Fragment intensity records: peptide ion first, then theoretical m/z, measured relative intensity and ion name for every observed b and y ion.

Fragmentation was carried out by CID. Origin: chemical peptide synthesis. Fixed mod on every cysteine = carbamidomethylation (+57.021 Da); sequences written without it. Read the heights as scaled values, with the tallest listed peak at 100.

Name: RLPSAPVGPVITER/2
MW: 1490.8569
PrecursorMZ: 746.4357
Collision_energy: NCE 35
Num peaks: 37
270.192 10 b2+
304.162 3 y2+
361.221 1 b7++
367.245 2 b3+
386.222 1 y7++
389.732 3 b8++
405.209 4 y3+
438.259 7 b9++
454.277 8 b4+
484.282 5 y9++
487.793 5 b10++
518.293 5 y4+
519.801 5 y10++
525.314 20 b5+
544.335 4 b11++
563.317 27 y11++
594.859 5 b12++
611.843 6 y12++
617.362 2 y5+
622.367 2 b6+
659.380 2 b13++
668.385 8 y13++
714.414 18 y6+
721.436 26 b7+
771.436 18 y7+
778.457 30 b8+
870.504 5 y8+
875.510 2 b9+
967.557 59 y9+
974.578 40 b10+
1038.594 17 y10+
1087.662 37 b11+
1125.626 8 y11+
1188.710 12 b12+
1222.679 100 y12+
1317.753 68 b13+
1335.763 39 y13+

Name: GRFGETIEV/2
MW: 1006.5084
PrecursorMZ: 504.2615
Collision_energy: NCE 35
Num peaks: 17
214.130 1 b2+
247.129 11 y2+
274.135 1 b5++
324.659 1 b6++
360.213 2 y3+
361.198 1 b3+
381.201 5 b7++
418.220 1 b4+
445.722 100 b8++
461.261 3 y4+
547.262 6 b5+
590.303 1 y5+
647.325 1 y6+
648.310 4 b6+
761.394 46 b7+
794.393 2 y7+
890.437 24 b8+

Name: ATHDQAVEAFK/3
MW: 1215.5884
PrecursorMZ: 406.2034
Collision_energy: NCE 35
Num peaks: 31
147.113 3 y1+
173.092 1 b2+
183.113 1 y3++
213.093 1 b4++
247.634 2 y4++
277.122 3 b5++
294.181 3 y2+
297.168 23 y5++
310.151 1 b3+
312.640 11 b6++
332.687 3 y6++
362.175 30 b7++
365.218 19 y3+
396.716 3 y7++
425.178 3 b4+
426.696 3 b8++
454.230 1 y8++
462.215 2 b9++
494.261 100 y4+
522.759 5 y9++
535.749 1 b10++
553.237 7 b5+
573.283 4 y10++
593.329 28 y5+
624.274 31 b6+
664.366 5 y6+
723.342 5 b7+
792.425 1 y7+
852.385 1 b8+
907.452 1 y8+
923.422 1 b9+